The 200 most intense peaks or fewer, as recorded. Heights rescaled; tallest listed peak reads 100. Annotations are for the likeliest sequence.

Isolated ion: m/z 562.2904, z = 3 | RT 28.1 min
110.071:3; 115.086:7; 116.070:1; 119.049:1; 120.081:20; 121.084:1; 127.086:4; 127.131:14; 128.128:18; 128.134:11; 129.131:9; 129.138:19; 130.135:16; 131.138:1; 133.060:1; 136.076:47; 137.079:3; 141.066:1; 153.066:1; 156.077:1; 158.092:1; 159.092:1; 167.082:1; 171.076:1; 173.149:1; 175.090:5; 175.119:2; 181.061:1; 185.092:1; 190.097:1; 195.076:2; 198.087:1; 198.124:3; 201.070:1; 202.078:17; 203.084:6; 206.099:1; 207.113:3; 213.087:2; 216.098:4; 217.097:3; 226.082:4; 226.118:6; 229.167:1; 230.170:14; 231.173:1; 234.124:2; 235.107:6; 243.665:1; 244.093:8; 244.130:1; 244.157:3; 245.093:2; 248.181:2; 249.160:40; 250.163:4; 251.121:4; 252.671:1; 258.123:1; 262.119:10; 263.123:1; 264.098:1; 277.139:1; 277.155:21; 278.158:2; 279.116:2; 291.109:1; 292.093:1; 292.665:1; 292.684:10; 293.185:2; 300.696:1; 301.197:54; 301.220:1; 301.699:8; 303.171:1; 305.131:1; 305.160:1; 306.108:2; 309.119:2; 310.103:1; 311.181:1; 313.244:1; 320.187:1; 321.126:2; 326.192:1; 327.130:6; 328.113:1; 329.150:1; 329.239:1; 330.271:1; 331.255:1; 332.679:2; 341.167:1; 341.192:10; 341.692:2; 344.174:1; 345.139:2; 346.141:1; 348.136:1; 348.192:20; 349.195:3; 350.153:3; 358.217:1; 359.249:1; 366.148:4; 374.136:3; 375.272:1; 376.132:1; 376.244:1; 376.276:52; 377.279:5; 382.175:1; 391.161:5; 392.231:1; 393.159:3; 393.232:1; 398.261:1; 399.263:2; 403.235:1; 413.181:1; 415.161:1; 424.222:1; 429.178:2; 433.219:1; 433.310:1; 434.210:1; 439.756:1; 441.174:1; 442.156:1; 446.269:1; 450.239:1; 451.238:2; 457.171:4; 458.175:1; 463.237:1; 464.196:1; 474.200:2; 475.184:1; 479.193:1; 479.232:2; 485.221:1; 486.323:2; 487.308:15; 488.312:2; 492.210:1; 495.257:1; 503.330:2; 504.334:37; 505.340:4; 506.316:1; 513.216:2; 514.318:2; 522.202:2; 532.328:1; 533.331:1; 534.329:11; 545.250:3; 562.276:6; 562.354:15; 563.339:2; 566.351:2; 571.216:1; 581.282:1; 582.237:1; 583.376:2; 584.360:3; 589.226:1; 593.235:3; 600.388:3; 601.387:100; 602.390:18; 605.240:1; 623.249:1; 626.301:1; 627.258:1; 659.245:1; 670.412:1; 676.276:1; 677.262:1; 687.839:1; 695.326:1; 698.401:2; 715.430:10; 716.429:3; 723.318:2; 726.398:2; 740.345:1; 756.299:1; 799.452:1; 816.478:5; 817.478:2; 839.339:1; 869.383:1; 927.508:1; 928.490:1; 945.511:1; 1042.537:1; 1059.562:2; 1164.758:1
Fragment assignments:
376.276  y1
504.334  y2
252.671  y2^2
601.387  y3
301.197  y3^2
715.430  y4
358.217  y4^2
816.478  y5
945.511  y6
1059.562  y7
277.155  b2
348.192  b3
479.232  b4
626.301  b5
740.345  b6
869.383  b7
359.249  y1-17
486.323  y2-18
487.308  y2-17
244.157  y2-17^2
583.376  y3-18
584.360  y3-17
292.684  y3-17^2
698.401  y4-17
799.452  y5-17
927.508  y6-18
928.490  y6-17
1042.537  y7-17
723.318  b6-17
249.160  a2
451.238  a4
175.090  AM-28 internal
198.087  TN-18 internal
198.124  PQ-28 internal
203.084  AM internal
207.113  YA-28 internal
216.098  TN internal
226.082  NE-18 internal
226.118  PQ internal
234.124  FN-28 internal
235.107  YA internal
244.093  NE internal
251.121  MF-28 internal
262.119  FN internal
279.116  MF internal
327.130  NET-18 internal
345.139  NET internal
350.153  AMF internal
366.148  YAM internal
391.161  FNE internal
393.159  MFN internal
464.196  AMFN internal
492.210  FNET internal
513.216  YAMF internal
522.202  MFNE internal
120.081  imm(F)
136.076  imm(Y)
230.170  whole tag
127.131  reporter
128.128  reporter
128.134  reporter
129.131  reporter
129.138  reporter
130.135  reporter
131.138  reporter
121.084  imm(F) M+1
137.079  imm(Y) M+1
231.173  whole tag M+1
250.163  a2 M+1
263.123  FN internal M+1
278.158  b2 M+1
293.185  y3-17^2 M+1
301.699  y3^2 M+1
346.141  NET internal M+1
349.195  b3 M+1
377.279  y1 M+1
488.312  y2-17 M+1
505.340  y2 M+1
602.390  y3 M+1
716.429  y4 M+1
817.478  y5 M+1
Best hit: IYAMFNETNPQK(+229.16)
ID confidence: confident
Modified residues: a TMT 6/10/11-plex tag on K12 | Bonds covered: 10 of 11 | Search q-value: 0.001

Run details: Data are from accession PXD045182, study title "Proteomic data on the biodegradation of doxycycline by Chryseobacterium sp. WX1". organism=Chryseobacterium sp. P567. Sample conditions: strain: WX1; material: cells; time: 24 h; medium: doxycycline degradation medium. The peptides come from proteins digested with trypsin. Spectra were acquired by HCD fragmentation; the instrument was Orbitrap Exploris 480.